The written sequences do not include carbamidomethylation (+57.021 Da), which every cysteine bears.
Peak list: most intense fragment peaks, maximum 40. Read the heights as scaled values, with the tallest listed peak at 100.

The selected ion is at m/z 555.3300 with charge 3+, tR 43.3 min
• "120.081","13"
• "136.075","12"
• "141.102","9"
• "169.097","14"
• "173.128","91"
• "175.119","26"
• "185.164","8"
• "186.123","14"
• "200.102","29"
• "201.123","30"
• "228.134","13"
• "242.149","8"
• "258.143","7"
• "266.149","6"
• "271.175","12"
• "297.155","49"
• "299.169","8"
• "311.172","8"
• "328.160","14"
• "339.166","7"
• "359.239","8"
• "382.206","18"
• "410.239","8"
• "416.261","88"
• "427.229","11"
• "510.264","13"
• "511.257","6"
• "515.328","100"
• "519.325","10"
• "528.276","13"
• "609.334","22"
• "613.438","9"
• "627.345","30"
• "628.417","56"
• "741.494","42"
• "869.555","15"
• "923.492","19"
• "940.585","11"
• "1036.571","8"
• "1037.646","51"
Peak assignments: 175.119 -> y1 +R | 359.239 -> y3 +AL | 416.261 -> y4 +G | 515.328 -> y5 +V | 628.417 -> y6 +L | 741.494 -> y7 +L | 869.555 -> y8 +Q | 940.585 -> y9 +A | 1037.646 -> y10 +P | 519.325 -> y10 2+ | 201.123 -> b2 +TV | 258.143 -> b3 +G | 528.276 -> b6 +AAQ | 627.345 -> b7 +V | 923.492 -> b10 +PAQ | 1036.571 -> b11 +L | 271.175 -> y2-NH3 | 311.172 -> b4-H2O | 382.206 -> b5-H2O | 510.264 -> b6-H2O | 609.334 -> b7-H2O | 173.128 -> a2 | 141.102 -> internal-PA-CO | 169.097 -> internal-PA | 200.102 -> internal-AQ | 228.134 -> internal-QV | 242.149 -> internal-QL | 297.155 -> internal-PAQ | 299.169 -> internal-AQV | 328.160 -> internal-GAAQ | 410.239 -> internal-PAQL
Suggested sequence: TVGAAQVPAQLLVGALR (90%)
Formula: C74H130N22O21
Precursor mass error: -6.0 ppm
Explained intensity: 91%
From protein: Monocyte differentiation antigen CD14 (CD14, P08571)
Protein positions: 95-111
Measured neutral mass: 1662.968 Da
Residues the ladder does not order: T1-V2, A4-Q6, A15-L16

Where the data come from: Source species: Homo sapiens. The sample: material: urine; clinical group: healthy; extract: protein fraction (ultrafiltration retentate, digested); fraction: fraction 3-5; method: LC-MS/MS, Q Exactive. MS2 fragmentation method: HCD.